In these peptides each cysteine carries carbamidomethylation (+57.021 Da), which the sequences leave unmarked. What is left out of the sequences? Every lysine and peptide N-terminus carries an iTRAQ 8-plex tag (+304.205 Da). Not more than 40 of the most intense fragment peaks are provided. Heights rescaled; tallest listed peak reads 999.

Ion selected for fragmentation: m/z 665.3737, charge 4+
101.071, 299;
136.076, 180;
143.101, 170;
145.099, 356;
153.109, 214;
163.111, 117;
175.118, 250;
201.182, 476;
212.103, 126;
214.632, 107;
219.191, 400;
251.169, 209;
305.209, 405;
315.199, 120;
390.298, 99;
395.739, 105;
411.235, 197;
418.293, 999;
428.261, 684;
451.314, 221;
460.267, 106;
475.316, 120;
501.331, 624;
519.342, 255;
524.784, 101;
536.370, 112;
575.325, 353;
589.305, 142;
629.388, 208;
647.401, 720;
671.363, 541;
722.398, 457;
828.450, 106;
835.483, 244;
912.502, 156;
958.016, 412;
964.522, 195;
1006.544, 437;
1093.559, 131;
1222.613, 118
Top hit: LTQPPYKEEELFFPGVR, probability 99%
Modified residues: only the fixed ones
Calculated mass: 2657.4678 Da
Precursor error: -0.8 ppm
Share of listed intensity explained: 72%
Backbone bonds with an ion: 12 of 16
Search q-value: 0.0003
Precursor neutral mass: 2657.466 Da
Stretches of unproven order: P5-K7, P14-V16
Annotated peaks: {"101.071": "immonium Q", "136.076": "immonium Y", "175.118": "y1", "214.632": "y4++", "305.209": "intact tag", "390.298": "a1", "411.235": "y4-NH3", "418.293": "b1", "428.261": "y4", "501.331": "b2-H2O", "519.342": "b2", "575.325": "y5", "629.388": "b3-H2O", "647.401": "b3", "671.363": "y14+++", "722.398": "y6", "835.483": "y7", "912.502": "b10++", "958.016": "y13++", "964.522": "y8", "1006.544": "y14++", "1093.559": "y9", "1222.613": "y10"}

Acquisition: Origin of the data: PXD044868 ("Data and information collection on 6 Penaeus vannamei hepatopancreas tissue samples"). Sample organism: Penaeus vannamei. The sample: material: hepatopancreas; treatment: white spot syndrome virus infection; time: 12 h post infection. Digestion: trypsin. Acquired on Q Exactive HF.